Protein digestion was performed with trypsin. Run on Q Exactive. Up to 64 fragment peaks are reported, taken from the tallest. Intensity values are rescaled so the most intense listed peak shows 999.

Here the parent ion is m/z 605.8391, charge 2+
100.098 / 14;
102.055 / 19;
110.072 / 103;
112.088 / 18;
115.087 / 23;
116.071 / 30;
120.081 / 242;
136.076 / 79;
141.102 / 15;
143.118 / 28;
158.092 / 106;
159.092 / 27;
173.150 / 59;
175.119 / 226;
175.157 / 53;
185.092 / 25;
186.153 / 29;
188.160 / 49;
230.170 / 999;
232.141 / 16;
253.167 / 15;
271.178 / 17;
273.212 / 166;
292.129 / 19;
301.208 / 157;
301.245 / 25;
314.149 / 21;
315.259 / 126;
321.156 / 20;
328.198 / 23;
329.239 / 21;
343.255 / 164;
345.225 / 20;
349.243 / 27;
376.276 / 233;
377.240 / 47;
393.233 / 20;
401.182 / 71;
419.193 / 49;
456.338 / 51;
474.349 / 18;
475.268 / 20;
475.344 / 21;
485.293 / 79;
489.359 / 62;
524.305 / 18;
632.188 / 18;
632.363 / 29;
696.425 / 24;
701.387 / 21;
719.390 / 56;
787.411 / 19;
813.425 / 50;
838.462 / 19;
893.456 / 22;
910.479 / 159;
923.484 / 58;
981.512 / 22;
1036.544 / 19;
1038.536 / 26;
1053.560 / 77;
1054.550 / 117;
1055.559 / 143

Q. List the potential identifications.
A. [TMT6plex]-APSFSFGIR - secure

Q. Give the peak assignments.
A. 230.170 whole tag | 120.081 immonium F | 175.119 y1 | 273.212 a1 | 910.479 y8 | 301.208 b1 | 158.092 y1-NH3 | 485.293 b3 | 923.484 b7 | 719.390 b5 | 813.425 y7 | 419.193 internal PSFS | 632.363 b4 | 328.198 y3-NH3 | 893.456 y8-NH3 | 701.387 b5-H2O | 345.225 y3 | 475.268 y4-NH3 | 292.129 internal SFG | 112.088 immonium R-NH3 | 271.178 y2-NH3